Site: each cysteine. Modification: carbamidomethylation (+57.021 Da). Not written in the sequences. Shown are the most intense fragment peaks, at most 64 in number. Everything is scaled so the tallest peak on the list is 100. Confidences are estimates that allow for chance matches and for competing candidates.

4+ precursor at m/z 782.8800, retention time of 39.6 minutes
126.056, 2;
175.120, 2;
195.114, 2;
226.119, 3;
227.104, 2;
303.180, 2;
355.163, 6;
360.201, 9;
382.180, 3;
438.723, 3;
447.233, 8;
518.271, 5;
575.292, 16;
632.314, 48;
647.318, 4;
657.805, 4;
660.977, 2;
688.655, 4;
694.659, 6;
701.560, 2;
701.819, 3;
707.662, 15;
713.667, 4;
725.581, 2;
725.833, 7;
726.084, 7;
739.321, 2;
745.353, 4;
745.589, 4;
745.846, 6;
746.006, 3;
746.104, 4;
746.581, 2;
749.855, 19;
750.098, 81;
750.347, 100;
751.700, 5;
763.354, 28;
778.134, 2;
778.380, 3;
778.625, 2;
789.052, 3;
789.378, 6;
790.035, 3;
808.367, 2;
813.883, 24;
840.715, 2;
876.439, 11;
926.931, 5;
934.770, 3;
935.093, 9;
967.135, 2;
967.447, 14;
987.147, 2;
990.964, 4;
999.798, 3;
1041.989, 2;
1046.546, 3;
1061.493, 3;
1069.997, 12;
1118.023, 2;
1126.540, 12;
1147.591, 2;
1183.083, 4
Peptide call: [Acetyl]-GAPPPGEPGLSHSGSEQPEQTGLLMGGASGGAR [90%]
Intensity explained: 46% | Protein match: Basal cell adhesion molecule (BCAM, P50895) | Position in protein: 586-618 | Species: Homo sapiens | Stretches of unproven order: G1-P8, G9-E16, Q17-Q20, G22-L23, G31-A32
Interpreted peaks:
750.347 → b16 2+
632.314 → y8
763.354 → y9
575.292 → y7
876.439 → y10
360.201 → y4
447.233 → y5
355.163 → internal-EQP
518.271 → y6
745.353 → b8
1046.546 → y12
438.723 → y10 2+
226.119 → internal-QP
778.380 → parent-H2O 4+
382.180 → y9 2+
778.625 → parent-NH3 4+
227.104 → internal-EP
175.120 → y1
1118.023 → b23-H2O 2+
1147.591 → y13
303.180 → y3
195.114 → internal-PP

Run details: The sample was prepared from Homo sapiens. The sample was digested using trypsin. Dissociation method: HCD.